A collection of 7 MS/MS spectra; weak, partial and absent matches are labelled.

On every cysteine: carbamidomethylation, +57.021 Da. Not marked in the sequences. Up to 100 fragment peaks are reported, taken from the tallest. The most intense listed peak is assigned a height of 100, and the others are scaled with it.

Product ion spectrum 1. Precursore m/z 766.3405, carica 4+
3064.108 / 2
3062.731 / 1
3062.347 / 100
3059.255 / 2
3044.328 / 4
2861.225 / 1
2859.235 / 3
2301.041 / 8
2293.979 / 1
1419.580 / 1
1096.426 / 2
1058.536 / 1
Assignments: -
Peptide call: unassigned

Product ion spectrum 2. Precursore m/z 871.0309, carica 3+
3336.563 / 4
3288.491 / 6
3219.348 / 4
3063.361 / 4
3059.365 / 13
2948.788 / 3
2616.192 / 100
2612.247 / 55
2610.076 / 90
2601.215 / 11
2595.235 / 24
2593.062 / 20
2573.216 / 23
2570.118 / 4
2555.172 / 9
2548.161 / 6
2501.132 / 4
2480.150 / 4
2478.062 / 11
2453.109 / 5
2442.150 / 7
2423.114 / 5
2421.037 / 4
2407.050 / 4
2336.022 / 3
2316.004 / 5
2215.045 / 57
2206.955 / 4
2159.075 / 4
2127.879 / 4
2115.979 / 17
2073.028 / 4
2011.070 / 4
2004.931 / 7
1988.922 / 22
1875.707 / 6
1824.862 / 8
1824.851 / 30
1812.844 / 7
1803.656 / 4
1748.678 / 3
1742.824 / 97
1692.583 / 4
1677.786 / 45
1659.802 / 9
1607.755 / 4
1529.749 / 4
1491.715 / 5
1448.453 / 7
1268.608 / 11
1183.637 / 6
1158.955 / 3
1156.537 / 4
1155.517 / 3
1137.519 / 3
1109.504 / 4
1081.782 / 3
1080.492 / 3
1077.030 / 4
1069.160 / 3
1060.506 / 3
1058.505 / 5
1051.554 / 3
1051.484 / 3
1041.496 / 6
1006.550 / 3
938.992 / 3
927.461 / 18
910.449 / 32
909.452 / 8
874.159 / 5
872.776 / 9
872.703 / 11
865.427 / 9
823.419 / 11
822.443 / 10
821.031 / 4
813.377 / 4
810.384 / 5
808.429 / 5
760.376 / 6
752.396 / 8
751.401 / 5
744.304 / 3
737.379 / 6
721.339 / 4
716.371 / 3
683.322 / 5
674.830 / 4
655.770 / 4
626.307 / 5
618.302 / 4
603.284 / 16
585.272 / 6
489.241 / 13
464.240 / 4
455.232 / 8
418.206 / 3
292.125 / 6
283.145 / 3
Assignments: -
Peptide call: no reliable match

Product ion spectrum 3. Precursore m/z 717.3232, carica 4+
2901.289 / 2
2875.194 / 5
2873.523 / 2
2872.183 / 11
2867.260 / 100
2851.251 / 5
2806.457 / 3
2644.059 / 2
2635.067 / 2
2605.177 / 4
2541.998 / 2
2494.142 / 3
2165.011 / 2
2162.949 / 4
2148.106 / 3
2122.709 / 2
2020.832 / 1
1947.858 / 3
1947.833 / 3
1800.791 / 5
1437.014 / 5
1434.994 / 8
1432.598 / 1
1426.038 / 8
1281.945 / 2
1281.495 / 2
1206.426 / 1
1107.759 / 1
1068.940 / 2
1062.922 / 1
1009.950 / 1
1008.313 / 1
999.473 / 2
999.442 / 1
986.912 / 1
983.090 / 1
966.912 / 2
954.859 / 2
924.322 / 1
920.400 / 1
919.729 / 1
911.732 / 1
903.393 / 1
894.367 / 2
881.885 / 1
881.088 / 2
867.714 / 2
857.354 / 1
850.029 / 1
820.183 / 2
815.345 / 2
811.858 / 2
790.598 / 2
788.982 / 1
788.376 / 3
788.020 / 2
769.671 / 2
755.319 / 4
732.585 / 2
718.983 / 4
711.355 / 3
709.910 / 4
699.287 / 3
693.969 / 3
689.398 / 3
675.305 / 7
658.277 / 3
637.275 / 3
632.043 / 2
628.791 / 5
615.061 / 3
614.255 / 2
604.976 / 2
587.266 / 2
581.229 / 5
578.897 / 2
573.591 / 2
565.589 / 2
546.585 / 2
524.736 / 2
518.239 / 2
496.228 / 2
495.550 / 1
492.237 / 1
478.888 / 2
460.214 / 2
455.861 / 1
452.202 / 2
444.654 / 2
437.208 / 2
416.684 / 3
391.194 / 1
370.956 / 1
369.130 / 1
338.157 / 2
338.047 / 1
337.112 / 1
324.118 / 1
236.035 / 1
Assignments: 675.305 [y5]; 338.157 [y5^2+]; 788.376 [y6 +L]; 999.473 [y8 +PN]; 1800.791 [y14]; 1947.858 [y15 +F]; 1009.950 [y16^2+ +A]; 2605.177 [y21]; 460.214 [b8^2+]; 755.319 [b12^2+]; 811.858 [b13^2+ +L]; 658.277 [y5-NH3]; 524.736 [b9-H2O^2+]; 1947.833 [b16-NH3]
Peptide call: FNKDQQSAFYEILNMPNLNEEQR + a calcium ion in place of two protons (+37.947 Da) (site open)
Conf.: tentative
Next best: none found

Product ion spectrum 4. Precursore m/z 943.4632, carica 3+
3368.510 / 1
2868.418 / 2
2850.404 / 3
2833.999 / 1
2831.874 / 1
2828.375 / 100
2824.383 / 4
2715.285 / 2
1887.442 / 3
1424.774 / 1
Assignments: 1424.774 [y12]; 2715.285 [y23]; 2828.375 [precursor]
Peptide call: LPMQETQLCSTDSPLPLEKEEQVR
Conf.: tentative
Next best: none found

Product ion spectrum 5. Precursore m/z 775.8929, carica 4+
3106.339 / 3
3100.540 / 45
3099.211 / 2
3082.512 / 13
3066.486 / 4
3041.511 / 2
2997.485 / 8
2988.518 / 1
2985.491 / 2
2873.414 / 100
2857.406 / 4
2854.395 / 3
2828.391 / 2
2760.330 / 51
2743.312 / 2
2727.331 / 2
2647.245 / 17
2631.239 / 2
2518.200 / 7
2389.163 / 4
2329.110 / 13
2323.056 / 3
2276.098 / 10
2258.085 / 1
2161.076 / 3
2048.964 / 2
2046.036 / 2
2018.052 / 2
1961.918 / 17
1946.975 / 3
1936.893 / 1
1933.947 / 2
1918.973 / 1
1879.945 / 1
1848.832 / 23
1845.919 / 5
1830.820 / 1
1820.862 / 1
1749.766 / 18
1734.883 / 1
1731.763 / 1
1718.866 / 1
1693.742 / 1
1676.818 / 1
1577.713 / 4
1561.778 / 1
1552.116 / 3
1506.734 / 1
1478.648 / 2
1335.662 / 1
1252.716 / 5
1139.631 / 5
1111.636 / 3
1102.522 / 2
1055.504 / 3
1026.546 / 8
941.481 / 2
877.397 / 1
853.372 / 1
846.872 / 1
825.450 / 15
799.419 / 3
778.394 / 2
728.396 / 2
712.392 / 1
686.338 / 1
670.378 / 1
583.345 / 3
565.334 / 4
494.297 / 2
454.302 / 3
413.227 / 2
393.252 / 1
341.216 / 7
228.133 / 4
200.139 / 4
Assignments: 393.252 [y3 +FVK]; 494.297 [y4 +T]; 565.334 [y5 +A]; 728.396 [y6 +Y]; 825.450 [y7 +P]; 413.227 [y7^2+]; 1055.504 [y9 +DD]; 846.872 [y15^2+]; 1749.766 [y16 +G]; 1848.832 [y17 +V]; 1961.918 [y18 +L]; 1102.522 [y20^2+ +EI]; 2389.163 [y22 +GK]; 2518.200 [y23 +E]; 2647.245 [y24 +E]; 2760.330 [y25 +L]; 2873.414 [y26 +I]; 228.133 [b2 +NI]; 341.216 [b3 +I]; 454.302 [b4 +L]; 583.345 [b5 +E]; 712.392 [b6 +E]; 1026.546 [b9 +GKE]; 1139.631 [b10 +I]; 1252.716 [b11 +L]; 1561.778 [b14 +VGD[Cation:Ca]]; 1845.919 [b17 +VGQ]; 1946.975 [b18 +T]; 2046.036 [b19 +V]; 2161.076 [b20 +D]; 2276.098 [b21 +D]; 1731.763 [y16-H2O]; 1830.820 [y17-H2O]; 2743.312 [y25-NH3]; 2258.085 [b21-H2O]; 200.139 [a2]; 1111.636 [a10]; 1918.973 [a18]; 2018.052 [a19]; 3100.540 [precursor]
Peptide call: NIILEEGKEILVGDVGQTVDDPYATFVK and a calcium ion in place of two protons (+37.947 Da), position not fixed by the fragments
Conf.: fairly confident
Next best: none found

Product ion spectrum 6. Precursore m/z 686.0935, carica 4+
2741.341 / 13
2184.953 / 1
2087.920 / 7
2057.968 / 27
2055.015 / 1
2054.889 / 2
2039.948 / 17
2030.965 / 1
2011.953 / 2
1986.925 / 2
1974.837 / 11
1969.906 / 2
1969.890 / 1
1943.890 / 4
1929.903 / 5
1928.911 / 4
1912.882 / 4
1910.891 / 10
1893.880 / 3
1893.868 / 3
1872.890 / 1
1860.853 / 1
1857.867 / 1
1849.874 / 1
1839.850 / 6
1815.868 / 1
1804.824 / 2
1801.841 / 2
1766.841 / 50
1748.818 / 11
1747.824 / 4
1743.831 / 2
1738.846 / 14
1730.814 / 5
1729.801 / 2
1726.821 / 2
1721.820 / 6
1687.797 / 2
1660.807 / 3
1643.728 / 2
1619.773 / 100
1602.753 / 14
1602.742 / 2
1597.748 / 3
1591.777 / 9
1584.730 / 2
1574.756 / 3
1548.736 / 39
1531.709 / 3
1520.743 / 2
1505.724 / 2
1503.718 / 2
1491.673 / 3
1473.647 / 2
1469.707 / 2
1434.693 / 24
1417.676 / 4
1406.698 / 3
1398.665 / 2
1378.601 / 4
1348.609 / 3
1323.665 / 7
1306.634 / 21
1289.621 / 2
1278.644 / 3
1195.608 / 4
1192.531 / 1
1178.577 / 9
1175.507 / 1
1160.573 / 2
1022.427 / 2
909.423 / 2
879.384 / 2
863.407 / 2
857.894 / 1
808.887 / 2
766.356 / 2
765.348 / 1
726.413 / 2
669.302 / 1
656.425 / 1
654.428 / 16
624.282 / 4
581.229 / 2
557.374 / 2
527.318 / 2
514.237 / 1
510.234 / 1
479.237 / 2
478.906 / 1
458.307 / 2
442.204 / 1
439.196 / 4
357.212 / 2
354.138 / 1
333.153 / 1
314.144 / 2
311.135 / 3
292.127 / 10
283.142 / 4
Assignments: -
Peptide call: no peptide assigned

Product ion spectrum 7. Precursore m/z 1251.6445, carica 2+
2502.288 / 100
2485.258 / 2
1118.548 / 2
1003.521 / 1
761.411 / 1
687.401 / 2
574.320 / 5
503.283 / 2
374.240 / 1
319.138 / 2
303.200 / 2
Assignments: 303.200 [y2 +K[Formyl]K]; 374.240 [y3 +A]; 503.283 [y4 +E]; 574.320 [y5 +A]; 687.401 [y6 +L]; 319.138 [b3 +NGF]; 1003.521 [b9]; 1118.548 [b10 +D]; 2502.288 [precursor]
Peptide call: NGFIQSLKDDPSQSANLLAEAK[Formyl]K
Conf.: tentative
Next best: none found

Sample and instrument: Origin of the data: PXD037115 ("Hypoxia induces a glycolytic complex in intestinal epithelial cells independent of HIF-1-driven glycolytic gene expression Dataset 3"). The sample analysed here came from Homo sapiens. The study asks how hypoxia promotes glycolysis beyond HIF-1-driven transcription of glycolytic enzymes. Rate-limiting glycolytic enzymes were immunoprecipitated from Caco-2 intestinal epithelial cells kept in normoxia or hypoxia (1% O2), and their interactomes were analysed by mass spectrometry. Proteins were digested with trypsin. Analysis was carried out on Q Exactive. Fragment m/z values are singly charged equivalents where a charge could be assigned, and as recorded otherwise.